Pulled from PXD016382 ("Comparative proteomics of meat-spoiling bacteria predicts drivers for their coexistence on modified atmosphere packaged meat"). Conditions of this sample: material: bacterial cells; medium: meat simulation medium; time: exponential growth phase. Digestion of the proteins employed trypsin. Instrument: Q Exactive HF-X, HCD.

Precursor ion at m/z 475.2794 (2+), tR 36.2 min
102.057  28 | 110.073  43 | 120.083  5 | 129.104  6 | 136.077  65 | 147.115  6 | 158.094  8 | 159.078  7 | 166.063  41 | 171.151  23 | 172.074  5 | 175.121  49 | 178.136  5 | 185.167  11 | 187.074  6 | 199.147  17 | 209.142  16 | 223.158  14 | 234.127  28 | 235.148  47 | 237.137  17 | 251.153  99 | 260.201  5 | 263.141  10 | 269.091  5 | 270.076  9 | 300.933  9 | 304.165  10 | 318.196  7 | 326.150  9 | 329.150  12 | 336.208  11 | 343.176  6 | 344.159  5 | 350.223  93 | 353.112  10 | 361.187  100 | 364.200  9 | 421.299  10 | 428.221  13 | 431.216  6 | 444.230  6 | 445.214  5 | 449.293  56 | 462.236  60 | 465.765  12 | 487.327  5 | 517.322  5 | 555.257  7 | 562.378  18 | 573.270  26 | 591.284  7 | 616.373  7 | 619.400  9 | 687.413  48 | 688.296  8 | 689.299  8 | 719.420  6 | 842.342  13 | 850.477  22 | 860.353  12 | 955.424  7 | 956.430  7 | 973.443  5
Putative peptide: VYAEQVIK - secure
Molecular formula: C44H72N10O13; Mass error: +17.1 ppm; Matched intensity: 25%; Cleavages seen: 7 of 7; Species: Leuconostoc gelidum; Stretches of unproven order: none
Matched peaks: 102.06 = imm E; 129.10 = y1-18; 136.08 = imm Y; 147.12 = y1; 235.15 = a2; 260.20 = y2; 263.14 = b2; 329.15 = AEQ internal; 428.22 = AEQV internal; 445.21 = b4-18; 487.33 = y4; 573.27 = b5-18; 591.28 = b5; 616.37 = y5; 687.41 = y6; 850.48 = y7